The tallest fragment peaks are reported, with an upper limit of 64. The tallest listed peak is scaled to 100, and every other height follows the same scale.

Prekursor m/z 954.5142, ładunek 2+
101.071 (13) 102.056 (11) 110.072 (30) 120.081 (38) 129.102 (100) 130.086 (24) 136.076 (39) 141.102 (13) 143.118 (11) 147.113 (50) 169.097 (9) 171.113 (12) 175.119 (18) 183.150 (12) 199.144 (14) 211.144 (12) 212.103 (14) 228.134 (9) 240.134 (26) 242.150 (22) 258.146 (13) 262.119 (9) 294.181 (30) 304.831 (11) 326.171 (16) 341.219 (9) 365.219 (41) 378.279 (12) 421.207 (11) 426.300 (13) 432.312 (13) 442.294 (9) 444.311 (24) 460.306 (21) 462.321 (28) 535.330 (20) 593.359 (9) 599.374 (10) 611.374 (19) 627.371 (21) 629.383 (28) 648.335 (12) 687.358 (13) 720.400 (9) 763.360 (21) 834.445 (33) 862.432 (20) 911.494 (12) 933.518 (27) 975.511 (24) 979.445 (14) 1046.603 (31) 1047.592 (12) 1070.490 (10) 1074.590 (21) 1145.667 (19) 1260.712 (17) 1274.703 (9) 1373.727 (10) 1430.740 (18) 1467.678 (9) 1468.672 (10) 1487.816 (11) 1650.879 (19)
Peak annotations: y1 at 147.113 | y2 at 294.181 | y3 at 365.219 | y5 at 535.330 | y7 at 720.400 | y8 at 834.445 | y9 at 933.518 | y10 at 1046.603 | y11 at 1145.667 | y12 at 1260.712 | y15 at 1487.816 | y16 at 1650.879 | b2 at 258.146 | b3 at 421.207 | b6 at 648.335 | b7 at 763.360 | b8 at 862.432 | b9 at 975.511 | b10 at 1074.590 | b13 at 1373.727 | b13^2 at 687.358 | b14 at 1430.740 | y1-18 at 129.102 | y1-17 at 130.086 | b2-18 at 240.134 | internal GL-28 at 143.118 | internal GL at 171.113 | internal GGL at 228.134 | internal AGI at 242.150 | immonium E at 102.056 | immonium F at 120.081 | immonium Y at 136.076
Call: KEYGGLDVLVNNAGIAFK
Reliability: probable, 85%
Lower-ranked matches: KEYGGLN(deam)VLVNNAAVAFK - unlikely, 5%
Mods: none | Elemental formula: C87H138N22O26 | Theoretical neutral mass: 1907.0153 Da | Precursor mass error: -0.7 ppm | Bond coverage: 13 of 17 | Measured neutral mass: 1907.014 Da | Residues whose order the peaks leave open: K1-E2, G4-L6, N12-A13

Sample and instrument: Sample from Homo sapiens. Experimental condition: material: liver tissue; method: LC-MS/MS, Q Exactive HF. Proteins were subjected to digestion with trypsin. How were the ions fragmented? By HCD.